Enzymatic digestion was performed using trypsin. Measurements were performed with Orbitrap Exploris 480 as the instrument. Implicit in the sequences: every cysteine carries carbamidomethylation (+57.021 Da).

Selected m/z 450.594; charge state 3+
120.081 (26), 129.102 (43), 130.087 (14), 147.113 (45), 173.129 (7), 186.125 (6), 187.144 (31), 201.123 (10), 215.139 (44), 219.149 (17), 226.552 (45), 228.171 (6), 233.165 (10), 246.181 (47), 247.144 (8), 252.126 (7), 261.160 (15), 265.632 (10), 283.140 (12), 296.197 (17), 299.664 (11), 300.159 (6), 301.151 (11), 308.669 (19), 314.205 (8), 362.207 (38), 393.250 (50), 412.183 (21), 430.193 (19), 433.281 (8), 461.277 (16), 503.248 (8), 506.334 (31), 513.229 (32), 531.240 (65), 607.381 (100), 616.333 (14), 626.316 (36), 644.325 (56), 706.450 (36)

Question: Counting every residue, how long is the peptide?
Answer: 12 amino acid residues.

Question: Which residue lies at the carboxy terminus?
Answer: Residue: lysine (K).

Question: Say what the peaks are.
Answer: 147.113 y1 | 246.181 y2 | 393.250 y3 | 506.334 y4 | 607.381 y5 | 706.450 y6 | 301.151 b3 | 430.193 b4 | 531.240 b5 | 644.325 b6 | 129.102 y1-H2O | 130.087 y1-NH3 | 228.171 y2-H2O | 283.140 b3-H2O | 412.183 b4-H2O | 513.229 b5-H2O | 626.316 b6-H2O | 503.248 a5 | 616.333 a6 | 173.129 int. VT-CO | 186.125 int. GK | 187.144 int. TI-CO | 201.123 int. VT | 215.139 int. TI | 219.149 int. FV-CO | 233.165 int. LF-CO | 247.144 int. FV | 261.160 int. LF | 296.197 int. TIV-H2O | 314.205 int. TIV | 362.207 int. TLF | 461.277 int. VTLF | 120.081 immonium F

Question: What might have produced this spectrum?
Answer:
1) DGKETIVTLFVK: 99%

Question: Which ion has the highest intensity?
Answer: Ion: y5. m/z: 607.381. Corresponds to the last 5 residues (TLFVK), charge 1+.

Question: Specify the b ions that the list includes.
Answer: b3, b4, b5 and b6.

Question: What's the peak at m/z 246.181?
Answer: The ion at m/z 246.181 is y2, corresponding to the last 2 residues (VK), charge 1+.

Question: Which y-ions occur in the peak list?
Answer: y1, y2, y3, y4, y5 and y6.